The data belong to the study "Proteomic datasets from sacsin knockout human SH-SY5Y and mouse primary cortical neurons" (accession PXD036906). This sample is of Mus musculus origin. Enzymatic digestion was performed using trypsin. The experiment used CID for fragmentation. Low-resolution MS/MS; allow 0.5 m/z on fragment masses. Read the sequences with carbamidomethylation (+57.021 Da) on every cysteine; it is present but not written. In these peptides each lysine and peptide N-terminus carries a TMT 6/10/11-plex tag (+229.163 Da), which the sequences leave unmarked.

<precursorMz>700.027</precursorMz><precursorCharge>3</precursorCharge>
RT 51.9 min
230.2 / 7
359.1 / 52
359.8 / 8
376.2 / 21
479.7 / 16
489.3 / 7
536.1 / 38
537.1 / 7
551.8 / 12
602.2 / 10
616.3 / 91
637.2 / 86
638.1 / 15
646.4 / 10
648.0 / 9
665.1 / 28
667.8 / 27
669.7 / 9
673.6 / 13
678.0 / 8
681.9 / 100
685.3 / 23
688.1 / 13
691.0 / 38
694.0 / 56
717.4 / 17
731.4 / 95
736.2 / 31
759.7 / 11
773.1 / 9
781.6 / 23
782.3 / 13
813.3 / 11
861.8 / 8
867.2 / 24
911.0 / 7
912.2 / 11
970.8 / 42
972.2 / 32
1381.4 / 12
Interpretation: SREDIQGSEMVTCK - almost certain
Explained intensity: 73% | Source protein: Gigaxonin (Gan, Q8CA72) | Location: 478-491 | Organism: Mus musculus | Precursor neutral mass: 2097.059 Da | Stretches of unproven order: S1-E3, I5-Q6, G7-S8
Peak labels: b10++ (681.9), b11++ (731.4), b9++ (616.3), y3+ (637.2), precursor-H2O+++ (694.0), b4++ (359.1), y2+ (536.1), y10++ (691.0), y4+ (736.2), y5+ (867.2), b12++ (781.6), y1+ (376.2), b4+ (717.4), b6++ (479.7), y3+ M+1 (638.1), y10+ (1381.4), b8++ (551.8), y12++ or b5-NH3+ (813.3), b3+ (602.2), b12-H2O++ or b12-NH3++ (773.1), b13++ (861.8), y2+ M+1 (537.1)